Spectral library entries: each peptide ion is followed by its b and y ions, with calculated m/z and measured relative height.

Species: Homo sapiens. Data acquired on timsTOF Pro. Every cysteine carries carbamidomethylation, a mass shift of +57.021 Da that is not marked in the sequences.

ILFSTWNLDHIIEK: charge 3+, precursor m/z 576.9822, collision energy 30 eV
389.24 -> 0.480 (y(3))
584.31 -> 0.514 (y(9)(2+))
639.38 -> 0.507 (y(5))
678.35 -> 1.000 (y(11)(2+))
751.89 -> 0.898 (y(12)(2+))
754.41 -> 0.412 (y(6))
867.49 -> 0.459 (y(7))
981.54 -> 0.764 (y(8))
1167.62 -> 0.534 (y(9))
1227.62 -> 0.514 (b(10))

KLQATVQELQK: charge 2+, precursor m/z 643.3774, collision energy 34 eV
242.19 -> 0.076 (b(2))
388.26 -> 0.496 (y(3))
441.28 -> 0.947 (b(4))
517.30 -> 0.443 (y(4))
542.33 -> 0.389 (b(5))
641.40 -> 0.771 (b(6))
645.36 -> 1.000 (y(5))
744.43 -> 0.107 (y(6))
769.46 -> 0.366 (b(7))
845.47 -> 0.397 (y(7))
898.50 -> 0.191 (b(8))
916.51 -> 0.573 (y(8))
1011.58 -> 0.504 (b(9))
1044.57 -> 0.802 (y(9))
1139.64 -> 0.557 (b(10))
1157.65 -> 0.557 (y(10))

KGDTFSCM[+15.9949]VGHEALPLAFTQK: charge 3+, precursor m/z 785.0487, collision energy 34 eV
301.15 -> 0.458 (b(3))
376.22 -> 0.365 (y(3))
523.29 -> 0.857 (y(4))
549.27 -> 0.606 (b(5))
594.32 -> 0.345 (y(5))
618.76 -> 0.414 (b(11)(2+))
627.85 -> 0.759 (y(11)(2+))
636.30 -> 0.842 (b(6))
683.28 -> 0.837 (b(12)(2+))
718.80 -> 0.522 (b(13)(2+))
775.34 -> 0.576 (b(14)(2+))
796.33 -> 0.443 (b(7))
804.46 -> 1.000 (y(7))
880.41 -> 0.808 (b(16)(2+))
902.94 -> 0.576 (y(16)(2+))
915.93 -> 0.379 (b(17)(2+))
917.55 -> 0.734 (y(8))
943.36 -> 0.419 (b(8))
976.47 -> 0.369 (y(17)(2+))
988.58 -> 0.660 (y(9))
989.46 -> 0.641 (b(18)(2+))
1099.45 -> 0.325 (b(10))
1113.02 -> 0.345 (y(20)(2+))
1117.63 -> 0.266 (y(10))
1254.68 -> 0.217 (y(11))
1410.77 -> 0.128 (y(13))

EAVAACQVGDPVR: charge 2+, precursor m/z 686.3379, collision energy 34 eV
300.16 -> 0.389 (b(3))
371.24 -> 0.469 (y(3))
442.23 -> 0.589 (b(5))
543.29 -> 0.721 (y(5))
642.36 -> 0.505 (y(6))
730.32 -> 0.368 (b(7))
770.42 -> 0.184 (y(7))
930.45 -> 0.053 (y(8))
1001.48 -> 1.000 (y(9))
1072.52 -> 0.311 (y(10))

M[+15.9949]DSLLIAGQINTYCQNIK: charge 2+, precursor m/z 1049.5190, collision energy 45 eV
463.19 -> 0.349 (b(4))
576.27 -> 0.738 (b(5))
689.35 -> 0.302 (b(6))
760.39 -> 0.500 (b(7))
945.47 -> 1.000 (b(9))
1040.48 -> 0.405 (y(8))
1058.56 -> 0.532 (b(10))
1153.57 -> 0.762 (y(9))
1338.65 -> 0.548 (y(11))
1409.68 -> 0.444 (y(12))
1522.77 -> 0.206 (y(13))

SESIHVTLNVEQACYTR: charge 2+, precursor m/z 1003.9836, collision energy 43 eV
554.26 -> 0.833 (b(5))
653.33 -> 0.822 (b(6))
670.30 -> 0.533 (y(5))
1140.51 -> 1.000 (y(9))
1337.67 -> 0.378 (b(12))
1354.64 -> 0.767 (y(11))

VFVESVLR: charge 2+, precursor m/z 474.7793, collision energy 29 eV
247.14 -> 0.285 (b(2))
346.21 -> 0.196 (b(3))
387.27 -> 0.269 (y(3))
474.30 -> 0.295 (y(4))
562.29 -> 0.123 (b(5))
603.35 -> 1.000 (y(5))
661.36 -> 0.204 (b(6))
702.41 -> 0.655 (y(6))
849.48 -> 0.452 (y(7))

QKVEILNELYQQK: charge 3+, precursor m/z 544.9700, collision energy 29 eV
356.22 -> 1.000 (b(6)(2+))
356.23 -> 0.878 (b(3))
566.29 -> 0.780 (y(4))
679.38 -> 0.813 (y(5))
711.44 -> 0.537 (b(6))
808.42 -> 0.488 (y(6))
954.53 -> 0.504 (b(8))
1035.55 -> 0.577 (y(8))
1067.61 -> 0.350 (b(9))

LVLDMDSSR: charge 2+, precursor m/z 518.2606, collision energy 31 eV
349.18 -> 0.602 (y(3))
464.21 -> 0.613 (y(4))
595.25 -> 0.431 (y(5))
710.28 -> 0.663 (y(6))
823.36 -> 0.552 (y(7))
922.43 -> 1.000 (y(8))